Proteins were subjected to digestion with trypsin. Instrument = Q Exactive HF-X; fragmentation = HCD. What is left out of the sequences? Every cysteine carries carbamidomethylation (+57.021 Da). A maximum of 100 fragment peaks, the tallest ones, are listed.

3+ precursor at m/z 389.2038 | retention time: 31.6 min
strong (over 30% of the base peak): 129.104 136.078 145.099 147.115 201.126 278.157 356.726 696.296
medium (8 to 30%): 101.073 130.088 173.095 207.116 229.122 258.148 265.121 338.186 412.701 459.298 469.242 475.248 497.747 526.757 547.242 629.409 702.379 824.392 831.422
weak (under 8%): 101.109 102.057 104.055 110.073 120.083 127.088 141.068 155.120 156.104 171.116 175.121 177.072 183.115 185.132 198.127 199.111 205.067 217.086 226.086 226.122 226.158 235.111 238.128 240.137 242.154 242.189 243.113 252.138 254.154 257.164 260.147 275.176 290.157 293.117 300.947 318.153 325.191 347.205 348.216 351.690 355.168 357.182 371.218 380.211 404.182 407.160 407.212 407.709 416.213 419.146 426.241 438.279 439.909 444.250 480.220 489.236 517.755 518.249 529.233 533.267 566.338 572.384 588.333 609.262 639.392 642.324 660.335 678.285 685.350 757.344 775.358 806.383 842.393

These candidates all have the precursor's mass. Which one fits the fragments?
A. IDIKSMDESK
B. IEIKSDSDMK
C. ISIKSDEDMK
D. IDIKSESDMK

Answer: D, IDIKSESDMK.

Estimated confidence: secure
Ions assigned:
147.115 → y1
278.157 → y2
480.220 → y4
609.262 → y5
696.296 → y6
824.392 → y7
412.701 → y7++
469.242 → y8++
526.757 → y9++
229.122 → b2
129.104 → y1-H2O
130.088 → y1-NH3
260.147 → y2-H2O
678.285 → y6-H2O
806.383 → y7-H2O
404.182 → y7-NH3++
517.755 → y9-H2O++
518.249 → y9-NH3++
201.126 → a2
419.146 → int SESD
444.250 → int DIKS
101.109 → Imm-K
102.057 → Imm-E
104.055 → Imm-M
Probable second peptide in the scan: TAYENLHYR/3 at m/z 389.53, with b2 173.095, y1 175.121, y2 338.186, y3 475.248, y4 588.333, y5 702.379, y6 831.422